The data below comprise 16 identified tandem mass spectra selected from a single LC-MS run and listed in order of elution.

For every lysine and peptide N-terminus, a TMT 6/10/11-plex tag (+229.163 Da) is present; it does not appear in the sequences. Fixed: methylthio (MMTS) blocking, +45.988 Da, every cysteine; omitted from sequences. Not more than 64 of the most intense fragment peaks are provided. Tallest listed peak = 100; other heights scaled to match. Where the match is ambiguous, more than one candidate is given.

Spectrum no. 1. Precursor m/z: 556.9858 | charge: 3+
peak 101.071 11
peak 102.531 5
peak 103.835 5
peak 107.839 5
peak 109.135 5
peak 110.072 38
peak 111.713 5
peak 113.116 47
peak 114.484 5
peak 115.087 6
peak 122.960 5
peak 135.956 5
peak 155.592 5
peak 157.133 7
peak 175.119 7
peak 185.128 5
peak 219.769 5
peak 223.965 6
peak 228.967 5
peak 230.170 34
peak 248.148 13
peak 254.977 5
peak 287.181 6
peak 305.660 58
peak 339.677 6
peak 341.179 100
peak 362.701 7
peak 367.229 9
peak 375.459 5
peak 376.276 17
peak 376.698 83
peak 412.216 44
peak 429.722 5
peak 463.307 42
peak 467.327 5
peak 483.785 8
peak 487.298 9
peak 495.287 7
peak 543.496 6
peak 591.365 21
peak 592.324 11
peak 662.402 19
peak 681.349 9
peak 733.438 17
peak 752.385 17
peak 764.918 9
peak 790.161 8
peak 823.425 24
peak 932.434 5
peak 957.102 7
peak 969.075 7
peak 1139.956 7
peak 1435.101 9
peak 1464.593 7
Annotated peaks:
m/z 376.276: y1 +K
m/z 463.307: y2 +S
m/z 591.365: y3 +Q
m/z 662.402: y4 +A
m/z 733.438: y5 +A
m/z 495.287: b2 +QH
m/z 248.148: b2²⁺
m/z 305.660: b3²⁺ +D
m/z 681.349: b4 +A
m/z 341.179: b4²⁺
m/z 752.385: b5 +A
m/z 376.698: b5²⁺
m/z 823.425: b6 +A
m/z 412.216: b6²⁺
m/z 287.181: y3-H2O²⁺
m/z 157.133: int. AL-CO
m/z 185.128: int. AL
m/z 101.071: Imm-Q
m/z 110.072: Imm-H
m/z 230.170: tag ion
Proposed sequence: QHDAAALAAQSK - high
Mass error: -0.3 ppm

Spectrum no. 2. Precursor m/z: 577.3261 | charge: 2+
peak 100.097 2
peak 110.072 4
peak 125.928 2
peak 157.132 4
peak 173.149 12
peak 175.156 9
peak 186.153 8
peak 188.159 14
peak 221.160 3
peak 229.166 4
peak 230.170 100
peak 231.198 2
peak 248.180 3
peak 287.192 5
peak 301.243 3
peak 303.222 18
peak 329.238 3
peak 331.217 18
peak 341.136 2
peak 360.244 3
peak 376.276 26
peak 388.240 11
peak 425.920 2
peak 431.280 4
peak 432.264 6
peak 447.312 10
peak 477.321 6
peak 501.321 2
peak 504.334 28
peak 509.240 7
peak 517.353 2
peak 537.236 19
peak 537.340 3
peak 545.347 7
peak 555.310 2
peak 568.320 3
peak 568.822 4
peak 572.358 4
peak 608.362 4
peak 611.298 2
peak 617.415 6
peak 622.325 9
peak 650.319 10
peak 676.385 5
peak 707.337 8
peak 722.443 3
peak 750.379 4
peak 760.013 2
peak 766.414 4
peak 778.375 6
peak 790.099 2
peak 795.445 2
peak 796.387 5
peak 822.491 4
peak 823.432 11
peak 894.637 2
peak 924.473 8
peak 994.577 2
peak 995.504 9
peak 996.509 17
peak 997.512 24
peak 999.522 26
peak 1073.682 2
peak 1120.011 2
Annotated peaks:
m/z 376.276: y1 +K
m/z 447.312: y2 +A
m/z 504.334: y3 +G
m/z 617.415: y4 +I
m/z 766.414: y5 +C
m/z 823.432: y6 +G
m/z 331.217: b1 +T
m/z 388.240: b2 +G
m/z 537.236: b3 +C
m/z 650.319: b4 +I
m/z 707.337: b5 +G
m/z 778.375: b6 +A
m/z 303.222: a1
m/z 360.244: a2
m/z 509.240: a3
m/z 622.325: a4
m/z 750.379: a6
m/z 568.320: p-H2O²⁺
m/z 230.170: tag ion
m/z 568.822: p-H2O²⁺+i
Proposed sequence: TGCIGAK - very high
Mass error: -2.1 ppm

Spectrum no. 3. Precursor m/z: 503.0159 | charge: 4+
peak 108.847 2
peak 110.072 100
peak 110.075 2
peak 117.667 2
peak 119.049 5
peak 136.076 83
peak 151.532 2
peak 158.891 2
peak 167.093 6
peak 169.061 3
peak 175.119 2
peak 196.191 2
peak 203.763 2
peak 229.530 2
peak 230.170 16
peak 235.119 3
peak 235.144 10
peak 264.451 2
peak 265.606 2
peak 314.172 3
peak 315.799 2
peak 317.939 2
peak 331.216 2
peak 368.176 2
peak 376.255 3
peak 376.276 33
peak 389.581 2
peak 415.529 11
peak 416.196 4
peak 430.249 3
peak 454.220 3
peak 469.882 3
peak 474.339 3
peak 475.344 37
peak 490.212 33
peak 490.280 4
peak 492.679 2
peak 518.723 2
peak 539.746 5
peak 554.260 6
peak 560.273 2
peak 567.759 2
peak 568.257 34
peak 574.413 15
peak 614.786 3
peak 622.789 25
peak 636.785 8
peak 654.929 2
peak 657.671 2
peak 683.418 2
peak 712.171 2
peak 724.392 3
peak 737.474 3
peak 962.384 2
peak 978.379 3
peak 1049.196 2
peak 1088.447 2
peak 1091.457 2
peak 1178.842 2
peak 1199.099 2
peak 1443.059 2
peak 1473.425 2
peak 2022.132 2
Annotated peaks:
m/z 376.276: y1 +K
m/z 475.344: y2 +V
m/z 574.413: y3 +V
m/z 737.474: y4 +Y
m/z 430.249: b2 +EA
m/z 368.176: b4²⁺ +CR
m/z 490.212: b6²⁺ +ED
m/z 539.746: b7²⁺ +V
m/z 568.257: b8²⁺ +G
m/z 636.785: b9²⁺ +H
m/z 962.384: b6-NH3
m/z 331.216: a1
m/z 110.072: Imm-H
m/z 136.076: Imm-Y
m/z 230.170: tag ion
Proposed sequence: EACREDVGHYVVK - very high
Mass error: +3.4 ppm

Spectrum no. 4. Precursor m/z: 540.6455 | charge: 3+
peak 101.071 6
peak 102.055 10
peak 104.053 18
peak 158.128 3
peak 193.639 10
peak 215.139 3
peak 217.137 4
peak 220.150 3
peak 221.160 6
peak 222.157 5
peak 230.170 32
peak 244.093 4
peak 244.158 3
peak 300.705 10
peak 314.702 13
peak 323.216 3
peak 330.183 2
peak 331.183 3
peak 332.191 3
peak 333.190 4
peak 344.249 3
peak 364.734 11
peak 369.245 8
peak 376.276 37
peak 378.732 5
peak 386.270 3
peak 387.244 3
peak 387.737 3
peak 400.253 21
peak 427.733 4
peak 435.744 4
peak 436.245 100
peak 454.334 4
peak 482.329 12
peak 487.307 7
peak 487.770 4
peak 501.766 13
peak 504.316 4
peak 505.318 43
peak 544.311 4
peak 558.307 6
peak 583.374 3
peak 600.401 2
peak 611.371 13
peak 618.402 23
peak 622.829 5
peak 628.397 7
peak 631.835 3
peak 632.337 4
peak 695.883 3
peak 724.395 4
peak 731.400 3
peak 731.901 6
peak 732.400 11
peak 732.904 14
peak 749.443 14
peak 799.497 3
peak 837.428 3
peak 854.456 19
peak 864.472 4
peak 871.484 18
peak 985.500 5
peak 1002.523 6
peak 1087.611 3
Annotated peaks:
m/z 376.276: y1 +K
m/z 505.318: y2 +E
m/z 618.402: y3 +L
m/z 749.443: y4 +M
m/z 864.472: y5 +D
m/z 386.270: b1 +R
m/z 193.639: b1²⁺
m/z 628.397: b3 +LE
m/z 314.702: b3²⁺
m/z 378.732: b4²⁺ +Q
m/z 871.484: b5 +D
m/z 436.245: b5²⁺
m/z 1002.523: b6 +M
m/z 501.766: b6²⁺
m/z 558.307: b7²⁺ +L
m/z 622.829: b8²⁺ +E
m/z 487.307: y2-H2O
m/z 244.158: y2-H2O²⁺
m/z 482.329: b2-NH3
m/z 611.371: b3-NH3
m/z 854.456: b5-NH3
m/z 427.733: b5-NH3²⁺
m/z 985.500: b6-NH3
m/z 600.401: a3
m/z 244.093: int. QD
m/z 101.071: Imm-Q
m/z 102.055: Imm-E
m/z 104.053: Imm-M
m/z 230.170: tag ion
Proposed sequence: RLEQDMLEK - very high
Mass error: +1.8 ppm

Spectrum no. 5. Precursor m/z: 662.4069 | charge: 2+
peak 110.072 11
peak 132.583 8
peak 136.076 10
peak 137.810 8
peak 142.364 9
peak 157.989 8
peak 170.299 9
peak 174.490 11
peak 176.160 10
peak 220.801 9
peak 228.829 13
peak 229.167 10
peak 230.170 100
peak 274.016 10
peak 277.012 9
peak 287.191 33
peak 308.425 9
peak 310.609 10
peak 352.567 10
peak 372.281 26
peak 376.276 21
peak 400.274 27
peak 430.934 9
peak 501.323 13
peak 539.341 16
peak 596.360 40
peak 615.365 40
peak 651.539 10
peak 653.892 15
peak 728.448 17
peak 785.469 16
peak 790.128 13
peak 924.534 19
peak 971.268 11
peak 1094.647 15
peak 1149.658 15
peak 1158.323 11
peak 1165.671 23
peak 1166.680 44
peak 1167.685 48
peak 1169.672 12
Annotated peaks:
m/z 376.276: y1 +K
m/z 539.341: y2 +Y
m/z 596.360: y3 +G
m/z 924.534: y6 +TNL
m/z 287.191: b1 +G
m/z 400.274: b2 +I
m/z 501.323: b3 +T
m/z 615.365: b4 +N
m/z 728.448: b5 +L
m/z 785.469: b6 +G
m/z 372.281: a2
m/z 653.892: p-NH3²⁺
m/z 136.076: Imm-Y
m/z 230.170: tag ion
Proposed sequence: GITNLGYK - very high
Mass error: +2.2 ppm

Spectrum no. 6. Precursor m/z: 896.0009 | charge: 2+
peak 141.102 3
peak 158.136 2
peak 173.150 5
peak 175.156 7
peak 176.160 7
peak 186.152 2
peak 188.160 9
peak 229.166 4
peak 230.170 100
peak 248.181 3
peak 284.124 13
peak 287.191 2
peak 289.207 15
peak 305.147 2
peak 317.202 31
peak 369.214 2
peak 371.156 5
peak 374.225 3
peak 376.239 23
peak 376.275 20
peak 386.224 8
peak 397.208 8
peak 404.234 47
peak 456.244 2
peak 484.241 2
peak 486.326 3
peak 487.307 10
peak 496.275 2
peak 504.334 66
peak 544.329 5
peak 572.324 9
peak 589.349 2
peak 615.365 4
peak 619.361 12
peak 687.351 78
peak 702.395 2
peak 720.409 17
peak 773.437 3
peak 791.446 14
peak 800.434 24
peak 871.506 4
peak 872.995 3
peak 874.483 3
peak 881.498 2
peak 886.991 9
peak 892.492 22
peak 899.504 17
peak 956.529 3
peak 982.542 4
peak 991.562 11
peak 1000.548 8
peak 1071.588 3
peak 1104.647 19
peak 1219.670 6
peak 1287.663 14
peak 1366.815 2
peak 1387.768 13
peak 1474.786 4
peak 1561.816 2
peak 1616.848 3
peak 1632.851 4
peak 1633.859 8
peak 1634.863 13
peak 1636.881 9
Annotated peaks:
m/z 376.275: y1 +K
m/z 504.334: y2 +Q
m/z 619.361: y3 +D
m/z 720.409: y4 +T
m/z 791.446: y5 +A
m/z 892.492: y6 +T
m/z 991.562: y7 +V
m/z 1104.647: y8 +L
m/z 1219.670: y9 +D
m/z 1387.768: y11 +PA
m/z 1474.786: y12 +S
m/z 317.202: b1 +S
m/z 404.234: b2 +S
m/z 572.324: b4 +PA
m/z 687.351: b5 +D
m/z 800.434: b6 +L
m/z 899.504: b7 +V
m/z 1000.548: b8 +T
m/z 1071.588: b9 +A
m/z 1287.663: b11 +TD
m/z 486.326: y2-H2O
m/z 487.307: y2-NH3
m/z 702.395: y4-H2O
m/z 773.437: y5-H2O
m/z 874.483: y6-H2O
m/z 386.224: b2-H2O
m/z 881.498: b7-H2O
m/z 982.542: b8-H2O
m/z 289.207: a1
m/z 376.239: a2
m/z 544.329: a4
m/z 871.506: a7
m/z 886.991: p-H2O²⁺
m/z 284.124: int. PAD
m/z 371.156: int. SPAD
m/z 397.208: int. PADL
m/z 496.275: int. PADLV
m/z 230.170: tag ion
Proposed sequence: SSPADLVTATDQK - very high
Mass error: +2.5 ppm

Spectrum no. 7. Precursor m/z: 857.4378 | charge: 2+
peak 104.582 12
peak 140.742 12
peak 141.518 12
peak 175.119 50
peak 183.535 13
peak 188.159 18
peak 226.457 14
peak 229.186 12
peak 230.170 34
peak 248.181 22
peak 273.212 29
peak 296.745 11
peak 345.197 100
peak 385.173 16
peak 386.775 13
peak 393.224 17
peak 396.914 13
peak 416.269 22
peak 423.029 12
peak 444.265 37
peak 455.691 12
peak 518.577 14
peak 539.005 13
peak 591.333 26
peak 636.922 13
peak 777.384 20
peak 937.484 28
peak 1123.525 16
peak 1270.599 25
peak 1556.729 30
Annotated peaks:
m/z 175.119: y1 +R
m/z 393.224: y3 +AF
m/z 777.384: y7
m/z 1270.599: y12
m/z 345.197: b1 +D
m/z 444.265: b2 +V
m/z 591.333: b3 +F
m/z 937.484: b7
m/z 416.269: a2
m/z 385.173: int. PGET
m/z 230.170: tag ion
Proposed sequence: DVFTTGSPGETAFR - high
Mass error: +2.2 ppm

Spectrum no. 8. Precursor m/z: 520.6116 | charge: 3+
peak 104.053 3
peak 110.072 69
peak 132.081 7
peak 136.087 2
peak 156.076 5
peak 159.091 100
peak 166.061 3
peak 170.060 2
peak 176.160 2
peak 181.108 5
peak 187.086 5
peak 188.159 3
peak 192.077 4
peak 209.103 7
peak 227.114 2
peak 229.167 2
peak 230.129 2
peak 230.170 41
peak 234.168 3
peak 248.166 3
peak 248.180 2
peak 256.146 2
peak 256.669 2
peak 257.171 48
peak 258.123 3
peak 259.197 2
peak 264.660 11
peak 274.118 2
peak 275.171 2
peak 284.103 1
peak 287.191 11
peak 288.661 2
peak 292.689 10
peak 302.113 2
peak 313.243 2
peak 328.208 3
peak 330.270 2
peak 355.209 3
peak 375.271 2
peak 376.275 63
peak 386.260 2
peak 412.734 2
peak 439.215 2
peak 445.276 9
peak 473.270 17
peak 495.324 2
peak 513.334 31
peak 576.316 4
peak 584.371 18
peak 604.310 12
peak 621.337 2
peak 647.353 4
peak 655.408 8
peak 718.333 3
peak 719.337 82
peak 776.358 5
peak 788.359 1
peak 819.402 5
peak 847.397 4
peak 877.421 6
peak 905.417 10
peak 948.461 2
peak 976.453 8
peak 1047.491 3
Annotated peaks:
m/z 376.275: y1 +K
m/z 513.334: y2 +H
m/z 257.171: y2²⁺
m/z 584.371: y3 +A
m/z 292.689: y3²⁺
m/z 655.408: y4 +A
m/z 328.208: y4²⁺
m/z 287.191: b1 +G
m/z 473.270: b2 +W
m/z 604.310: b3 +M
m/z 719.337: b4 +D
m/z 905.417: b5 +W
m/z 976.453: b6 +A
m/z 1047.491: b7 +A
m/z 495.324: y2-H2O
m/z 412.734: y5-NH3²⁺
m/z 259.197: a1
m/z 445.276: a2
m/z 576.316: a3
m/z 877.421: a5
m/z 948.461: a6
m/z 181.108: int. AH-CO
m/z 209.103: int. AH
m/z 230.129: int. WA-CO
m/z 258.123: int. WA
m/z 274.118: int. DW-CO
m/z 302.113: int. DW
m/z 104.053: Imm-M
m/z 110.072: Imm-H
m/z 159.091: Imm-W
m/z 230.170: tag ion
Proposed sequence: GWMDWAAHK - very high
Mass error: +0.6 ppm

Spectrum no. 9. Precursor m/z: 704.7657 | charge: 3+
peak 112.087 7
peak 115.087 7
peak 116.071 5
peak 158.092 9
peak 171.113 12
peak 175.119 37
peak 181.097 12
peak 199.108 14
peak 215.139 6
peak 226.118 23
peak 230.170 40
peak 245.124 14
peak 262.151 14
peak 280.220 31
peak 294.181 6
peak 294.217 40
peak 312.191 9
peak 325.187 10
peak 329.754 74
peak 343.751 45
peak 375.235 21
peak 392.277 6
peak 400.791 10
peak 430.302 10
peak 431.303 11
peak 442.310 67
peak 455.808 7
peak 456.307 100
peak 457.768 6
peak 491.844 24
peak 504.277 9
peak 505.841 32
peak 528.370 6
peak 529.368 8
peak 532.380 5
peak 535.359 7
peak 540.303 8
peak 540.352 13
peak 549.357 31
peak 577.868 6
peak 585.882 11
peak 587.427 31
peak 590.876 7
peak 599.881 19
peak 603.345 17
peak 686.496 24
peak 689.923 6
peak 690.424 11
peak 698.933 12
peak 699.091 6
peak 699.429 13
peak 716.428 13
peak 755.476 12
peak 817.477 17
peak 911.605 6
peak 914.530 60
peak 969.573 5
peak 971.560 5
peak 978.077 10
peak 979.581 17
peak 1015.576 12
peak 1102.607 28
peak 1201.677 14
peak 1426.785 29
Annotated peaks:
m/z 175.119: y1 +R
m/z 262.151: y2 +S
m/z 375.235: y3 +I
m/z 504.277: y4 +E
m/z 603.345: y5 +V
m/z 716.428: y6 +L
m/z 817.477: y7 +T
m/z 914.530: y8 +P
m/z 457.768: y8²⁺
m/z 1015.576: y9 +T
m/z 1102.607: y10 +S
m/z 1201.677: y11 +V
m/z 1426.785: y13 +PQ
m/z 587.427: b1 +K
m/z 294.217: b1²⁺
m/z 686.496: b2 +V
m/z 343.751: b2²⁺
m/z 392.277: b3²⁺ +P
m/z 911.605: b4 +Q
m/z 456.307: b4²⁺
m/z 505.841: b5²⁺ +V
m/z 549.357: b6²⁺ +S
m/z 599.881: b7²⁺ +T
m/z 698.933: b9²⁺ +PT
m/z 755.476: b10²⁺ +L
m/z 158.092: y1-NH3
m/z 245.124: y2-NH3
m/z 540.352: b6-H2O²⁺
m/z 590.876: b7-H2O²⁺
m/z 689.923: b9-H2O²⁺
m/z 690.424: b9-NH3²⁺
m/z 699.091: p-NH3³⁺
m/z 171.113: int. TP-CO
m/z 181.097: int. TP-H2O
m/z 199.108: int. TP
m/z 215.139: int. TL
m/z 226.118: int. PQ
m/z 294.181: int. PTL-H2O
m/z 312.191: int. PTL
m/z 325.187: int. VPQ
m/z 540.303: int. PTLVE
m/z 112.087: Imm-R-NH3
m/z 230.170: tag ion
m/z 699.429: p-NH3³⁺+i
Proposed sequence: KVPQVSTPTLVEISR - very high
Mass error: +1.6 ppm

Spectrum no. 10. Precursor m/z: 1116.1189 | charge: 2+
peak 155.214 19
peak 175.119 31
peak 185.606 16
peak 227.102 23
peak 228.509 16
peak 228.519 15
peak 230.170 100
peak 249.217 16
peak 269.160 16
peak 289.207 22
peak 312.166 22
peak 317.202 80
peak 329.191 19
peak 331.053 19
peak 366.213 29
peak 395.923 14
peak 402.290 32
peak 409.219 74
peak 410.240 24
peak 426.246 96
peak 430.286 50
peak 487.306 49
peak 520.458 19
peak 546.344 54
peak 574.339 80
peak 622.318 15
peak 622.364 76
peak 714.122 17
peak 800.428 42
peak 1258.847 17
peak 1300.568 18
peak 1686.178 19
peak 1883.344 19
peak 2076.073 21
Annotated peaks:
m/z 175.119: y1 +R
m/z 329.191: y3 +PG
m/z 426.246: y4 +P
m/z 622.364: y6 +PV
m/z 317.202: b1 +S
m/z 430.286: b2 +L
m/z 487.306: b3 +G
m/z 574.339: b4 +S
m/z 800.428: b6 +PE
m/z 312.166: y3-NH3
m/z 409.219: y4-NH3
m/z 289.207: a1
m/z 402.290: a2
m/z 546.344: a4
m/z 227.102: int. PE
m/z 410.240: int. PLAQ
m/z 230.170: tag ion
Proposed sequence: SLGSPEPLAQASLEPVPPGR - high
Mass error: +3.2 ppm

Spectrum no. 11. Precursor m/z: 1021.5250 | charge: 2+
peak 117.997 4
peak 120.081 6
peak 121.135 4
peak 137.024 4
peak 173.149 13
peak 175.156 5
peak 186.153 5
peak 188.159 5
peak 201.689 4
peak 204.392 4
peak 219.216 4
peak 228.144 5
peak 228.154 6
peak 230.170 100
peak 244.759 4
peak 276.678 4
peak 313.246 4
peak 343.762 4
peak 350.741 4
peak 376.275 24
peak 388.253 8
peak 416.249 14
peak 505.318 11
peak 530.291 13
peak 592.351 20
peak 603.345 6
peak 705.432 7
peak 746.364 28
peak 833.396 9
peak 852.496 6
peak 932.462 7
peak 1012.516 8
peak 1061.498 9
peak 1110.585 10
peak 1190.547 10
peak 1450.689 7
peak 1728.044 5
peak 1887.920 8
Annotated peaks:
m/z 376.275: y1 +K
m/z 505.318: y2 +E
m/z 592.351: y3 +S
m/z 705.432: y4 +L
m/z 852.496: y5 +F
m/z 1110.585: y7 +EE
m/z 416.249: b1 +W
m/z 530.291: b2 +N
m/z 746.364: b4 +TD
m/z 833.396: b5 +S
m/z 932.462: b6 +V
m/z 1061.498: b7 +E
m/z 1190.547: b8 +E
m/z 1450.689: b10 +FL
m/z 388.253: a1
m/z 603.345: a3
m/z 1012.516: p-H2O²⁺
m/z 120.081: Imm-F
m/z 230.170: tag ion
Proposed sequence: WNTDSVEEFLSEK - very high
Mass error: -2.7 ppm

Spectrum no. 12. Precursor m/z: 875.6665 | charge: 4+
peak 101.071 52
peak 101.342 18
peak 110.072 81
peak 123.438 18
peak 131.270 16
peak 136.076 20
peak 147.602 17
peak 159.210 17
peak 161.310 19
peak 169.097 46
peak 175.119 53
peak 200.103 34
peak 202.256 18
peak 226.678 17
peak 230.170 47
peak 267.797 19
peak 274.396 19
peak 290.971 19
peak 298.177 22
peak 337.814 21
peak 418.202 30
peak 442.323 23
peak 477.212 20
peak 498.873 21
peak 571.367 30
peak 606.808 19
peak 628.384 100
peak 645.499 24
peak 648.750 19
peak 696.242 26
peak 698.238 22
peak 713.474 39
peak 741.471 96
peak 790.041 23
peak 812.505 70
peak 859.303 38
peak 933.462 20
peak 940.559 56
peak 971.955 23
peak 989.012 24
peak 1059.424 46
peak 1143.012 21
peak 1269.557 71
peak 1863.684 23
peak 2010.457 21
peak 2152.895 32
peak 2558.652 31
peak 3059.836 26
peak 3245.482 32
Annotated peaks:
m/z 175.119: y1 +R
m/z 418.202: y3 +QD
m/z 696.242: y5 +CE
m/z 859.303: y6 +Y
m/z 1059.424: y8 +SI
m/z 1269.557: y10 +PL
m/z 442.323: b2 +LV
m/z 571.367: b3 +E
m/z 628.384: b4 +G
m/z 741.471: b5 +L
m/z 812.505: b6 +A
m/z 940.559: b7 +Q
m/z 933.462: b15²⁺
m/z 713.474: a5
m/z 200.103: int. AQ
m/z 298.177: int. PLS
m/z 698.238: int. PQGHCE
m/z 101.071: Imm-Q
m/z 110.072: Imm-H
m/z 136.076: Imm-Y
m/z 230.170: tag ion
Proposed sequence: LVEGLAQVPQGHCEEHLDPLSIYCEQDR - high
Mass error: +3.6 ppm

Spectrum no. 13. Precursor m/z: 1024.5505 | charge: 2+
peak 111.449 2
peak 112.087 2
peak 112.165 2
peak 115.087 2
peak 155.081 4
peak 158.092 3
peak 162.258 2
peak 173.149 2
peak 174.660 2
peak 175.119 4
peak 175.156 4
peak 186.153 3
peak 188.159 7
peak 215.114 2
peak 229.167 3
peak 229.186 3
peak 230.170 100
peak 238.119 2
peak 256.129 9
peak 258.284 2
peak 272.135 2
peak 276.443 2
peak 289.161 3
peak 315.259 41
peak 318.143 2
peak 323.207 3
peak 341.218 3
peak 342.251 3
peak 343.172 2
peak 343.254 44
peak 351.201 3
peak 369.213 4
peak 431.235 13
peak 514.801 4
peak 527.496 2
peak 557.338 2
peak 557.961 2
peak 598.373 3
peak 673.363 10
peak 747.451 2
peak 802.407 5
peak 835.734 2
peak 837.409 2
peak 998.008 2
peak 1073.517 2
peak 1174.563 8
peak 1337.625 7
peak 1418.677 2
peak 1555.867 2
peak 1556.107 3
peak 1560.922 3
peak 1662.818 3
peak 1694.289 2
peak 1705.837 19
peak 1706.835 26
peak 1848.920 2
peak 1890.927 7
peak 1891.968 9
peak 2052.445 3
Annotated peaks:
m/z 175.119: y1 +R
m/z 289.161: y3 +GG
m/z 431.235: y5 +AA
m/z 673.363: y7 +IE
m/z 802.407: y8 +E
m/z 1073.517: y11 +AAE
m/z 1174.563: y12 +T
m/z 1337.625: y13 +Y
m/z 1705.837: y17
m/z 343.254: b1 +L
m/z 598.373: b4 +PGT
m/z 158.092: y1-NH3
m/z 215.114: y2-NH3
m/z 272.135: y3-NH3
m/z 343.172: y4-NH3
m/z 315.259: a1
m/z 155.081: int. PG
m/z 238.119: int. PGT-H2O
m/z 256.129: int. PGT
m/z 369.213: int. PGTI
m/z 112.087: Imm-R-NH3
m/z 230.170: tag ion
m/z 1706.835: y17+i
Proposed sequence: LPGTIYTAAEEIEAAGGR - very high
Mass error: +3.7 ppm

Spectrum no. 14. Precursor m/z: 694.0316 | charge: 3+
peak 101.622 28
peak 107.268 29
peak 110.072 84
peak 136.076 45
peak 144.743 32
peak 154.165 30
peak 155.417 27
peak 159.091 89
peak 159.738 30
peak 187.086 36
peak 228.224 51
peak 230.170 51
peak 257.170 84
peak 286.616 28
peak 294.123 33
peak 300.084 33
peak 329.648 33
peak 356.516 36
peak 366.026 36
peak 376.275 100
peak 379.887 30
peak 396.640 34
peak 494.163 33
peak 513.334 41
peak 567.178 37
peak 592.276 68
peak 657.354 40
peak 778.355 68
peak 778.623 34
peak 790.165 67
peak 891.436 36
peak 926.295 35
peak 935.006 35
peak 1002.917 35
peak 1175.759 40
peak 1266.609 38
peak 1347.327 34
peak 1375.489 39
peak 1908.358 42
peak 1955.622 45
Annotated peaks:
m/z 376.275: y1 +K
m/z 513.334: y2 +H
m/z 257.170: y2²⁺
m/z 592.276: b3 +CNV
m/z 778.355: b4 +W
m/z 891.436: b5 +I
m/z 110.072: Imm-H
m/z 136.076: Imm-Y
m/z 159.091: Imm-W
m/z 230.170: tag ion
Proposed sequence: CNVWILDGDLYHK - high
Mass error: +2.0 ppm

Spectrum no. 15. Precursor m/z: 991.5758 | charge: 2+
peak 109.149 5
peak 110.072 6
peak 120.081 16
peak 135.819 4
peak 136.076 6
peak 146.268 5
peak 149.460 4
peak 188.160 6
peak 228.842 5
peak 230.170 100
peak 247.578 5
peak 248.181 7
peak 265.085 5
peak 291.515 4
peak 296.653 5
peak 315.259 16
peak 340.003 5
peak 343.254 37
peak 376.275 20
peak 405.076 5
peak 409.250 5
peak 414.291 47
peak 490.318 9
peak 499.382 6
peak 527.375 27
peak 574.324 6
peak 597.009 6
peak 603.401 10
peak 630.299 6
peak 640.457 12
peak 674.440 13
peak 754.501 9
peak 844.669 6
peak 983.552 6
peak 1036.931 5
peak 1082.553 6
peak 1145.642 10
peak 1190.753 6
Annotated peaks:
m/z 376.275: y1 +K
m/z 490.318: y2 +N
m/z 603.401: y3 +L
m/z 674.440: y4 +A
m/z 343.254: b1 +I
m/z 414.291: b2 +A
m/z 527.375: b3 +I
m/z 640.457: b4 +L
m/z 754.501: b5 +N
m/z 1145.642: b8 +FDE
m/z 315.259: a1
m/z 499.382: a3
m/z 120.081: Imm-F
m/z 136.076: Imm-Y
m/z 230.170: tag ion
Proposed sequence: IAILNFDEYALNK - very high
Mass error: +4.1 ppm

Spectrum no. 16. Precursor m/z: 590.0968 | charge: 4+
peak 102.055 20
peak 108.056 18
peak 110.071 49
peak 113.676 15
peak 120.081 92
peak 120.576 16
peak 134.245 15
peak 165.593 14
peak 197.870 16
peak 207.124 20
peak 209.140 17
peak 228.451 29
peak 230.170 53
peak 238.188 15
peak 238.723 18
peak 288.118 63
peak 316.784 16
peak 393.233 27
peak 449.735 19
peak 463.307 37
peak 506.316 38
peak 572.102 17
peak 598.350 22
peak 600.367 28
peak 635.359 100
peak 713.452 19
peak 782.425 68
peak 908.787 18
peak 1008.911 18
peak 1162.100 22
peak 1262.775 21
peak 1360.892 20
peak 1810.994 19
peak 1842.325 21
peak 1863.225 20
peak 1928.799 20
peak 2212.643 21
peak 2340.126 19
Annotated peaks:
m/z 463.307: y2 +SK
m/z 600.367: y3 +H
m/z 713.452: y4 +L
m/z 393.233: b1 +Y
m/z 506.316: b2 +L
m/z 635.359: b3 +E
m/z 782.425: b4 +F
m/z 288.118: int. SEA
m/z 102.055: Imm-E
m/z 110.071: Imm-H
m/z 120.081: Imm-F
m/z 230.170: tag ion
Proposed sequence: YLEFISEAIIHVLHSK - high
Mass error: +0.9 ppm

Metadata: Species sampled: Oryctolagus cuniculus. Sample conditions: strain: New Zealand White; material: left ventricular myocardium; tmt channels: daunorubicin-treated and saline control, 3 animals each. Cleaved with trypsin. Setup: Q Exactive, HCD.